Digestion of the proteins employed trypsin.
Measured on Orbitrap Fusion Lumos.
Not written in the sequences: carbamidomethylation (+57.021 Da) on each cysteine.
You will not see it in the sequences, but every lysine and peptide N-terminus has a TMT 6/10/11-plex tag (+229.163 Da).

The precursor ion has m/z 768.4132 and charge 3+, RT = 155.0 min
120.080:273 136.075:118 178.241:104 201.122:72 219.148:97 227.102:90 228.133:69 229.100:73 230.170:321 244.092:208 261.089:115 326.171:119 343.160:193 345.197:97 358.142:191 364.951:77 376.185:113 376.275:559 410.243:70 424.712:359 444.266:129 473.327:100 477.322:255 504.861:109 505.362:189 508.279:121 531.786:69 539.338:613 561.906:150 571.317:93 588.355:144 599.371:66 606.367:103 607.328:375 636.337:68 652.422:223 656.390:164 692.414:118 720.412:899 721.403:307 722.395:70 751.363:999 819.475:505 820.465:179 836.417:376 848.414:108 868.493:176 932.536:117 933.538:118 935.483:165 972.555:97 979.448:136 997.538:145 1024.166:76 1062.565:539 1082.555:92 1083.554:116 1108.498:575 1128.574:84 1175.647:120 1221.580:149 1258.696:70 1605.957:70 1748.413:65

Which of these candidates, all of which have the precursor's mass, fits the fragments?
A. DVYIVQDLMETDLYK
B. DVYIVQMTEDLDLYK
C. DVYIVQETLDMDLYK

Option A.

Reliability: 99%
Fragment annotation: Y immonium = 136.075, tag ion = 230.170, internal VQD = 343.160, b1 = 345.197, y1 = 376.275, b2 = 444.266, y2 = 539.338, b3 = 607.328, y3 = 652.422, a4 = 692.414, b4 = 720.412, b5 = 819.475, y5 = 868.493, y6 = 997.538, b7 = 1062.565, y7 = 1128.574, b8 = 1175.647
Probable co-eluting peptide: FMQDPMEIFVDDETK (3+), giving y2 = 477.322, b2 = 508.279, y3 = 606.367, b3 = 636.337, b4 = 751.363, y5 = 836.417, b5 = 848.414, y6 = 935.483, y7 = 1082.555, b7 = 1108.498, b8 = 1221.580